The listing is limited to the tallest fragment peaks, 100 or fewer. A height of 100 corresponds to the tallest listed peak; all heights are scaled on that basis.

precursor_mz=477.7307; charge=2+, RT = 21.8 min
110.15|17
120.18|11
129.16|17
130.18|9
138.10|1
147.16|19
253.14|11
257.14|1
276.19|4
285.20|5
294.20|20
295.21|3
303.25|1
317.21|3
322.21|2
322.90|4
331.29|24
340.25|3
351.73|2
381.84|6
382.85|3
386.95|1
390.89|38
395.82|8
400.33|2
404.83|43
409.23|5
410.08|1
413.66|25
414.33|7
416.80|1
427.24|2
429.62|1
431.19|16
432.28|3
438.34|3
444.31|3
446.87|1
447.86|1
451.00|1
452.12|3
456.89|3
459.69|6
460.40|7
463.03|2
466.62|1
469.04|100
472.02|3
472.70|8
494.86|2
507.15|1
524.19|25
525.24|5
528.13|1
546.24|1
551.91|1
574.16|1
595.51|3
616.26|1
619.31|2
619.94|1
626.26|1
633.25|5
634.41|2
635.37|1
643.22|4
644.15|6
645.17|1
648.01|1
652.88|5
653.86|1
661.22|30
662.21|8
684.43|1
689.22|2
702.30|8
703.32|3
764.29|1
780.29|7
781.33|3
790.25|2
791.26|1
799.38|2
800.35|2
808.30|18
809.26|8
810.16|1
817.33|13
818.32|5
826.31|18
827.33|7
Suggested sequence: HDRDHFK
Confidence: almost certain, 99%
Molecular formula: C41H59N15O12; Error: +0.1 ppm; Bond coverage: 5 of 6; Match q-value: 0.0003; Precursor neutral mass: 953.447 Da
Identified fragments: 147.16 y1 +K, 294.20 y2 +F, 431.19 y3 +H, 702.30 y5 +RD, 817.33 y6 +D, 253.14 b2 +HD, 524.19 b4 +RD, 661.22 b5 +H, 331.29 b5++, 808.30 b6 +F, 404.83 b6++, 276.19 y2-H2O, 799.38 y6-H2O, 643.22 b5-H2O, 644.15 b5-NH3, 633.25 a5, 780.29 a6, 469.04 parent-H2O++, 120.18 immonium F, 432.28 y3 iso1, 525.24 b4 iso1, 645.17 b5-NH3 iso1, 662.21 b5 iso1, 703.32 y5 iso1, 809.26 b6 iso1, 818.32 y6 iso1

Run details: The protease here was trypsin. The data were collected using HCD fragmentation. Fragment m/z values are accurate only to about 0.5.